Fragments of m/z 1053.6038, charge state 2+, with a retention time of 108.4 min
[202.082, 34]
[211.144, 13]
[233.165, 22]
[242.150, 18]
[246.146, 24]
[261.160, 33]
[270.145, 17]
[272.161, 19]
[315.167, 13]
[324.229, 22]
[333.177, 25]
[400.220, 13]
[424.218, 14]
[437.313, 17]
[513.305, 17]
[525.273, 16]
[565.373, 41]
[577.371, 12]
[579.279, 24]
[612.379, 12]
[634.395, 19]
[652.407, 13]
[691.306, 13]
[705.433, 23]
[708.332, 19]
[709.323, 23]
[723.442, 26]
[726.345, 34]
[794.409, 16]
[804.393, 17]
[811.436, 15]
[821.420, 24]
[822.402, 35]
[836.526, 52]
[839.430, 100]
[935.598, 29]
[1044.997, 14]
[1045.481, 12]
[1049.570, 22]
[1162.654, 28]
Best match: LFYTSNIPIILQSALVSNL, probability 99%
Modified residues: none | Calculated mass: 2105.1772 Da | Cleavages seen: 8 of 18 | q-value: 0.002 | Observed mass: 2105.193 Da
Fragment annotation: 839.430 -> b7; 565.373 -> int. PIILQ; 822.402 -> b7-NH3; 726.345 -> b6; 202.082 -> int. SN; 261.160 -> b2; 1162.654 -> b10; 333.177 -> y3; 821.420 -> b7-H2O; 246.146 -> y2; 709.323 -> b6-NH3; 324.229 -> int. IPI; 233.165 -> a2; 1049.570 -> b9; 272.161 -> int. SAL; 708.332 -> b6-H2O; 242.150 -> int. LQ; 437.313 -> int. IPII; 525.273 -> b4; 811.436 -> a7; 315.167 -> y3-H2O; 400.220 -> int. LQSA; 211.144 -> int. IP; 652.407 -> int. PIILQS

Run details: The sample was obtained from Homo sapiens. The sample: material: cells; extract: anti-Flag immunoprecipitation. Cleavage enzyme: trypsin. Instrument = Q Exactive HF; fragmentation = HCD.